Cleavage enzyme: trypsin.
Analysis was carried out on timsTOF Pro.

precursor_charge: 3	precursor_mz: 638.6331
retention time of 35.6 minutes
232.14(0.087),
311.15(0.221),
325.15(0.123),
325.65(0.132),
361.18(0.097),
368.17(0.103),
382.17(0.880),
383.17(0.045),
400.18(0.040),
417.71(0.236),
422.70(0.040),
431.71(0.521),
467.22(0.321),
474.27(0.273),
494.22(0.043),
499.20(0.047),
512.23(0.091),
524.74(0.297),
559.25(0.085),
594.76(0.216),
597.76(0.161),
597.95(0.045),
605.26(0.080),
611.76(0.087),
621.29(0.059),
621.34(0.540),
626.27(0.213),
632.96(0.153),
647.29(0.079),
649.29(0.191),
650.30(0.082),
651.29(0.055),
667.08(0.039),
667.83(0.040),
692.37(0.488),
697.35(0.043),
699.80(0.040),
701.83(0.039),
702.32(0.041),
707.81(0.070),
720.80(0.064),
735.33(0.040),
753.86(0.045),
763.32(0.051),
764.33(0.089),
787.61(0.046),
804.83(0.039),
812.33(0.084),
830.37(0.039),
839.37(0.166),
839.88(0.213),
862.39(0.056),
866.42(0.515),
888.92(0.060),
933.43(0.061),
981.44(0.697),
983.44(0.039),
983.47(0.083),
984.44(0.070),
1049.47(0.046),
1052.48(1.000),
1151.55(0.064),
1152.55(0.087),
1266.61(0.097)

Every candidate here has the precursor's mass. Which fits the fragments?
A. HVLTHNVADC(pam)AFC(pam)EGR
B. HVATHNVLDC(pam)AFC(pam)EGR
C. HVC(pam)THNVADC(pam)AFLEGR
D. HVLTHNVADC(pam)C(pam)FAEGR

C, that is, HVC(pam)THNVADC(pam)AFLEGR. The number of matched b and y ions is 4 for A, 4 for B, 25 for C and 4 for D.

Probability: 0.99
Ion assignments: 1052.48 (y_9); 382.17 (b_6^2); 981.44 (y_8); 621.34 (y_5); 431.71 (b_7^2); 866.42 (y_7); 692.37 (y_6); 467.22 (b_8^2); 524.74 (b_9^2); 474.27 (y_4); 839.88 (y_14^2+i); 649.29 (b_5); 839.37 (y_14^2); 632.96 (precursor-17^3); 325.15 (b_5^2); 361.18 (y_3); 512.23 (b_4); 1152.55 (y_10+i); 232.14 (y_2); 611.76 (b_10^2); 647.29 (b_11^2); 720.80 (b_12^2); 1151.55 (y_10); 933.43 (b_8); 888.92 (y_15^2); 621.29 (a_5); 862.39 (b_7); 763.32 (b_6); 494.22 (b_4-18); 422.70 (b_7-18^2); 400.18 (int. NVAD); 735.33 (a_6); 701.83 (y_12^2); 830.37 (y_14-18^2)